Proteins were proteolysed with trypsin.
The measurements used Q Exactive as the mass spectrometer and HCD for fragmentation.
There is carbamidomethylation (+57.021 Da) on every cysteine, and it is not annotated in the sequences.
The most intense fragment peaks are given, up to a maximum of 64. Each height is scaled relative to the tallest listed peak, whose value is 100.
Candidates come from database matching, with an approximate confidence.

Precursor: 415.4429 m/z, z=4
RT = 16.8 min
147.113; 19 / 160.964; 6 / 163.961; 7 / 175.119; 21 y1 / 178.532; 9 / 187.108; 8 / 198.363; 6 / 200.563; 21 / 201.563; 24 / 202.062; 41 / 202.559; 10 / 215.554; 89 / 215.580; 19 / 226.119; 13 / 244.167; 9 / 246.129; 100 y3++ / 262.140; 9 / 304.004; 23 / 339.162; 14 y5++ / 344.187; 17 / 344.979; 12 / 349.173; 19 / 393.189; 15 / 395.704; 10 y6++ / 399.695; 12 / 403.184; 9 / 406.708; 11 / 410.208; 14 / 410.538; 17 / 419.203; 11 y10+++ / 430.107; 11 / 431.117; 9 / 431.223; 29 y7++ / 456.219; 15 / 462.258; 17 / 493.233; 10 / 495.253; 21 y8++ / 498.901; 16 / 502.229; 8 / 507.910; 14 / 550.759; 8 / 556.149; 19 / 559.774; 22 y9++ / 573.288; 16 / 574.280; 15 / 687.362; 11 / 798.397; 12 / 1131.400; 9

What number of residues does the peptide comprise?
13 residues.

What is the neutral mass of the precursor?
The m/z less the proton mass (1.00728), all multiplied by 4, is 1657.742 Da.

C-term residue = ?
R, that is, arginine.

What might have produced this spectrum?
M[Oxidation]QQHEQALADCRR
Assignment confidence: 0.99

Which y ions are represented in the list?
y1, y3, y5, y6, y7, y8, y9 and y10.

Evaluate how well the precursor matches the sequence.
The deviation from the calculated m/z of 415.4426 is +0.7 ppm.

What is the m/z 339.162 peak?
The ion observed at m/z 339.162 is y5++. It represents the last 5 residues (ADCRR), charge 2+.